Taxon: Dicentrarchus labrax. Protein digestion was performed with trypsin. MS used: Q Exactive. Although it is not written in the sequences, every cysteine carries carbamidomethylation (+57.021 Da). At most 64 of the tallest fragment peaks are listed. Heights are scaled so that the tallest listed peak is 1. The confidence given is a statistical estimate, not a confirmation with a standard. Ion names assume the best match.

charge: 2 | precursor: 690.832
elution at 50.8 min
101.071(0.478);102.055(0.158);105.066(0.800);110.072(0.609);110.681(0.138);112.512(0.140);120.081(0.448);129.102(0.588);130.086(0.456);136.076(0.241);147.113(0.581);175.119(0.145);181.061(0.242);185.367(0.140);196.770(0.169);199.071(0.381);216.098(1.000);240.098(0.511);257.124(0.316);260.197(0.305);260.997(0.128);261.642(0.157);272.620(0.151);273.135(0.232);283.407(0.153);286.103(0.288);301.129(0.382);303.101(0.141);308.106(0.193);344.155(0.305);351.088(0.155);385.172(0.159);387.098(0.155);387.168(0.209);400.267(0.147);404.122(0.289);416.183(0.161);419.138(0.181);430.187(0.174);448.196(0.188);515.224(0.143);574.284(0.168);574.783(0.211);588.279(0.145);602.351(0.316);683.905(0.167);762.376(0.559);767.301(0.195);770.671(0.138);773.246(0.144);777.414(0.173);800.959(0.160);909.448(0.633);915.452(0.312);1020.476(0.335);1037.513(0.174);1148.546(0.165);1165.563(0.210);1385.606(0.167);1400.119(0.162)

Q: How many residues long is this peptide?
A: Number of residues: 11.

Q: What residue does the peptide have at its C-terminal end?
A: K (lysine).

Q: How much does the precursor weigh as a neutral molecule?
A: A neutral mass of 1379.649 Da follows from (m/z − 1.00728) × 2.

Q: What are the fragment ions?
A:
101.07 → Q immonium
120.08 → F immonium
129.10 → y1-H2O
130.09 → y1-NH3
147.11 → y1
199.07 → b2-NH3
216.10 → b2
260.20 → y2
344.16 → b3
404.12 → internal CQD
574.28 → y9-H2O^2+
574.78 → y9-H2O^2+ 13C
602.35 → y5
762.38 → y6
909.45 → y7
1020.48 → y8-NH3
1037.51 → y8
1148.55 → y9-NH3
1165.56 → y9

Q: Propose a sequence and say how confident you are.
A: SQQQFCQDVLK (prob. 99%)

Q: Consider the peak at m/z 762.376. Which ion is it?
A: m/z 762.376 represents y6, namely the last 6 residues (CQDVLK), charge 1+.

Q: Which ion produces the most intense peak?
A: The peak at m/z 216.098 is b2: the first 2 residues (SQ), charge 1+.

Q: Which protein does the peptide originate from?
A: UDP-glucose ceramide glucosyltransferase-like 1 (uggt2, A0A8C4IHV4), residues 844 to 854.

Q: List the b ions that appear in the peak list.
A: b2 and b3.